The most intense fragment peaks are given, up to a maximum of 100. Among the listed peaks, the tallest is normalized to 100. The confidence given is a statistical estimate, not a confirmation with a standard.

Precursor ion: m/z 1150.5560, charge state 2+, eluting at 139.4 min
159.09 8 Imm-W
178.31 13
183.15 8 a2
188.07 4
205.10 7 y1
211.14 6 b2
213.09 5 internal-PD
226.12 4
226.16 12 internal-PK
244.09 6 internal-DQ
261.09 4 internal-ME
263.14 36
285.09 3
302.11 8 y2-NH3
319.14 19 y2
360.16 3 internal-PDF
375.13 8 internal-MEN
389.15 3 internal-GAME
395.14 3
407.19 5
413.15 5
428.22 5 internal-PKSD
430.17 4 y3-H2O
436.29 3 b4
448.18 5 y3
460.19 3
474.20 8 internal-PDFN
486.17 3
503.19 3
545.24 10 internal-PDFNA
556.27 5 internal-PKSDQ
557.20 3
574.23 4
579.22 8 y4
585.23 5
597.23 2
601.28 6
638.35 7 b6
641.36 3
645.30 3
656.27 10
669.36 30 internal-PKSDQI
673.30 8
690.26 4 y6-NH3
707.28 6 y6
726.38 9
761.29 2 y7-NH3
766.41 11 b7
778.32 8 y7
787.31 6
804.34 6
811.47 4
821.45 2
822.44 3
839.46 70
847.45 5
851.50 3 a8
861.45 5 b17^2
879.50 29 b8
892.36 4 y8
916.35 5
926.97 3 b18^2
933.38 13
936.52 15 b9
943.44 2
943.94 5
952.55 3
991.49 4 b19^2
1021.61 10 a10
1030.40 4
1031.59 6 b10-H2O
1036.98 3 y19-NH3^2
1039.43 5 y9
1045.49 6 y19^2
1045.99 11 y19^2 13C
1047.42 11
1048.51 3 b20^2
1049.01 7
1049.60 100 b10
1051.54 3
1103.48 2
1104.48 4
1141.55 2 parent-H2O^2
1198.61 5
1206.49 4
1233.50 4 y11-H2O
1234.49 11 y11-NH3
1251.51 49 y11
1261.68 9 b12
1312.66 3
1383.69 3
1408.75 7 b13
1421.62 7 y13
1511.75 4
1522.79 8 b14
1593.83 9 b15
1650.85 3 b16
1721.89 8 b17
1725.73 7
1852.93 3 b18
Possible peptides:
#1 PLPKSDQIGLPDFNAGAMENW - secure
Modifications: none
Monoisotopic mass: 2299.0943 Da
Precursor error: +1.4 ppm
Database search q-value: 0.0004
From protein: Aminopeptidase N (ANPEP, P15144)
Protein positions: 337-357
Observed mass: 2299.097 Da
Residues whose order the peaks leave open: P1-L2, P3-K4, S5-D6, P11-D12

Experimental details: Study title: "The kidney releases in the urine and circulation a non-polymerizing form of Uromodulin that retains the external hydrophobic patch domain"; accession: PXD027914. The sample originates from Homo sapiens. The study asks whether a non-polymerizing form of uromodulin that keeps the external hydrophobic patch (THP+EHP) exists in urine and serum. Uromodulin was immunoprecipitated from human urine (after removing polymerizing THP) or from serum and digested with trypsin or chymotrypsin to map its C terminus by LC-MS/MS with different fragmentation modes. Sample conditions: method: Orbitrap Fusion Lumos, chymotrypsin digest, EThcD. Protease: chymotrypsin. These are HCD spectra.